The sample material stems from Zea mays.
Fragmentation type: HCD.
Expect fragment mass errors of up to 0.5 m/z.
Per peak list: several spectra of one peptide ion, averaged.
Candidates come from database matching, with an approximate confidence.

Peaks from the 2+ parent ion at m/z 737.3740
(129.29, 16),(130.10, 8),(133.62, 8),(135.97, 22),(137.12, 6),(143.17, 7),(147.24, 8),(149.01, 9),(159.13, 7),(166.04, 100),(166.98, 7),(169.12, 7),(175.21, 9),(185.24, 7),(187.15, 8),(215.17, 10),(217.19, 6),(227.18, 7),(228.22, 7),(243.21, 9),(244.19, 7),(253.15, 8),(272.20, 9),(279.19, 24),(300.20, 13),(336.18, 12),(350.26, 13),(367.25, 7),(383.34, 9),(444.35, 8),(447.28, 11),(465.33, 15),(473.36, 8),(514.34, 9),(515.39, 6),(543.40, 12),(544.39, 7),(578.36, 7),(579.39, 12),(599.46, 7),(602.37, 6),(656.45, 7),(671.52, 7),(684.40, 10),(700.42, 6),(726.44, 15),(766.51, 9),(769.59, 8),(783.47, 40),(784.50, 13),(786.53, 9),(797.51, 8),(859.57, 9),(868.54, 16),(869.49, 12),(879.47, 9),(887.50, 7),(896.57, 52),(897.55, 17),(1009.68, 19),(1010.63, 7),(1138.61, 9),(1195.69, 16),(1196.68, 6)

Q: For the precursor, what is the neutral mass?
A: Computed: 1472.733 Da. Method: (m/z − 1.00728) × 2.

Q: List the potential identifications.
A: VIHDNFGIIEGLM(ox)
Certainty: near certain

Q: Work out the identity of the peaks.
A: 166.04 is y1; 279.19 is y2; 336.18 is y3; 578.36 is y5; 350.26 is b3; 579.39 is b5; 726.44 is b6; 783.47 is b7; 896.57 is b8; 1138.61 is b10; 1195.69 is b11; 766.51 is b7-NH3; 879.47 is b8-NH3; 185.24 is a2; 868.54 is a8; 447.28 is b4-H2O or y4-H2O; 465.33 is y4 or b4; 1009.68 is b9 or y9; 784.50 is b7 M+1; 897.55 is b8 M+1; 1196.68 is b11 M+1